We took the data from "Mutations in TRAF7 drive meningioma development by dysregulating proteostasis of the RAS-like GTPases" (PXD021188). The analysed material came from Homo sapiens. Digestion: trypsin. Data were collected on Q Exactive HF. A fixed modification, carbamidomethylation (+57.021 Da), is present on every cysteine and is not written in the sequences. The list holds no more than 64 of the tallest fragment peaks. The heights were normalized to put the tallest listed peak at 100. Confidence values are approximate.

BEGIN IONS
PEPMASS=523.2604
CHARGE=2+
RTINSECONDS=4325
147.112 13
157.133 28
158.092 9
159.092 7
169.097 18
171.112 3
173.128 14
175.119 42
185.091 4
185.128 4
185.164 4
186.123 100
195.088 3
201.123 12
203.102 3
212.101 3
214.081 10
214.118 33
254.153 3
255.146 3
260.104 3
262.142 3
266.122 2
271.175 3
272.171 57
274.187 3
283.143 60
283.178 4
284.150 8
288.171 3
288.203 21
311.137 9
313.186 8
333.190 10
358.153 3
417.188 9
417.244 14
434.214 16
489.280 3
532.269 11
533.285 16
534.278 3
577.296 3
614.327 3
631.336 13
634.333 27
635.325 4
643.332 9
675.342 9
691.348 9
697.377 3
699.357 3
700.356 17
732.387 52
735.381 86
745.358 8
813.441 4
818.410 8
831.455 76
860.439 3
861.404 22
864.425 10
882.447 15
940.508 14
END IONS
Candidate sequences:
* YFTTVCVR (prob. 0.99)
Calculated mass: 1044.5063 Da
Precursor mass error: -0.0 ppm
Cleavages seen: 7 of 7
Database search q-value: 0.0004
Source protein: GTPase-activating protein and VPS9 domain-containing protein 1 (GAPVD1, Q14C86)
Location: 1248-1255
Organism: Homo sapiens
Identified fragments:
158.092	y1-NH3+
175.119	y1+
274.187	y2+
283.143	a2+
311.137	b2+
417.188	y3-NH3+
434.214	y3+
533.285	y4+
634.333	y5+
735.381	y6+
882.447	y7+